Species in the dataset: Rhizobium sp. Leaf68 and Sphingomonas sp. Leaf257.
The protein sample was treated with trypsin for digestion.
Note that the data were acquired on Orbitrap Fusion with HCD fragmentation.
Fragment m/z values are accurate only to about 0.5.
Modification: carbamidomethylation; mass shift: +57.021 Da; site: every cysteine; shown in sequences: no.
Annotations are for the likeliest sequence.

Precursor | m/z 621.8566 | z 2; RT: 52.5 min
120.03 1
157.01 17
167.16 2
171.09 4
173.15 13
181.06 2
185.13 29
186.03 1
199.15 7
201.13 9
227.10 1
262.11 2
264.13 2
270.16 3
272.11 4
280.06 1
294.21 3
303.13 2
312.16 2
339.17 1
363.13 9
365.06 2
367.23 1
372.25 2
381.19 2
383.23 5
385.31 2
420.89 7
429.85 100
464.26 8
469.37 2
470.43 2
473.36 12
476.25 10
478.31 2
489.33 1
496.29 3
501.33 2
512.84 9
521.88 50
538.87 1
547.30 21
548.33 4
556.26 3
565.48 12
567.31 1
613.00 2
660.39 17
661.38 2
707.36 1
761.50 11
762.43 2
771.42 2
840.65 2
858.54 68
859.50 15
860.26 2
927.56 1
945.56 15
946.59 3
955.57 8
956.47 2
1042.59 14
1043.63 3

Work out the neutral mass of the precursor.
Evaluating 2 × (m/z − 1.00728) gives 1241.699 Da.

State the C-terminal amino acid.
That is arginine (R).

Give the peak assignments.
m/z 429.85: y(8)(2+)
m/z 858.54: y(8)
m/z 521.88: y(10)(2+)
m/z 547.30: y(5)
m/z 660.39: y(6)
m/z 859.50: y(8) M+1
m/z 945.56: y(9)
m/z 1042.59: y(10)
m/z 173.15: a(2)
m/z 565.48: y(11)(2+)
m/z 473.36: y(9)(2+)
m/z 761.50: y(7)
m/z 476.25: y(4)
m/z 363.13: y(3)
m/z 512.84: y(10)-18(2+)
m/z 201.13: b(2)
m/z 464.26: b(5)-18
m/z 420.89: y(8)-18(2+)
m/z 548.33: y(5) M+1
m/z 946.59: y(9) M+1
m/z 1043.63: y(10) M+1
m/z 270.16: a(3)
m/z 381.19: y(7)(2+)
m/z 661.38: y(6) M+1
m/z 762.43: y(7) M+1
m/z 262.11: y(2)

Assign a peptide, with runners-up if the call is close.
{"ISPSPTLAITSR": 0.99}

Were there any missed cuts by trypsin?
No, none.

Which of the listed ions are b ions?
b2.